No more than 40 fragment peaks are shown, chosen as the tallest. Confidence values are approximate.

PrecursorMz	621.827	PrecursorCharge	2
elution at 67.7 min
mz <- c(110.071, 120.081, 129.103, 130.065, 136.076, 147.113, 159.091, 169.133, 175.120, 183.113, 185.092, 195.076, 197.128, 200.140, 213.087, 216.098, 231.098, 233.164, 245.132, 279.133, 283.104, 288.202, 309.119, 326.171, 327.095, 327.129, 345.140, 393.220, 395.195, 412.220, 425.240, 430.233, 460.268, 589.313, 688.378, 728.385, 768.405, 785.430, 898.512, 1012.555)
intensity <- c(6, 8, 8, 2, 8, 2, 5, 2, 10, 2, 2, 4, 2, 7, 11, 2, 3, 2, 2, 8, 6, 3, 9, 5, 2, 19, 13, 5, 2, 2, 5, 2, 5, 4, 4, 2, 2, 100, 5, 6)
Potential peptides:
1. ETNIPVEVWR - 99%
Molecular formula: C56H87N15O17 | Calculated monoisotopic mass: 1241.6404 Da | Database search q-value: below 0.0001 | Source protein: methionine--tRNA ligase (A0A3Q7I1F3) | Protein positions: 373-382 | Neutral mass: 1241.639 Da | Stretches of unproven order: E1-T2, V8-W9
Fragment assignments:
m/z 159.091: W immonium
m/z 169.133: int(PV-CO)
m/z 175.120: y1+
m/z 197.128: int(PV)
m/z 213.087: b2-H2O+
m/z 216.098: int(TN)
m/z 231.098: b2+
m/z 326.171: int(PVE)
m/z 327.129: b3-H2O+
m/z 345.140: b3+
m/z 393.220: y6++
m/z 425.240: int(PVEV)
m/z 460.268: y3+
m/z 589.313: y4+
m/z 688.378: y5+
m/z 768.405: y6-NH3+
m/z 785.430: y6+
m/z 898.512: y7+
m/z 1012.555: y8+

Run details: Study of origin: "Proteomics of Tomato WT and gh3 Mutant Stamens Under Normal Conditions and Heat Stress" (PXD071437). The sample was obtained from Solanum lycopersicum. enzyme=trypsin. Instrument of acquisition: Q Exactive.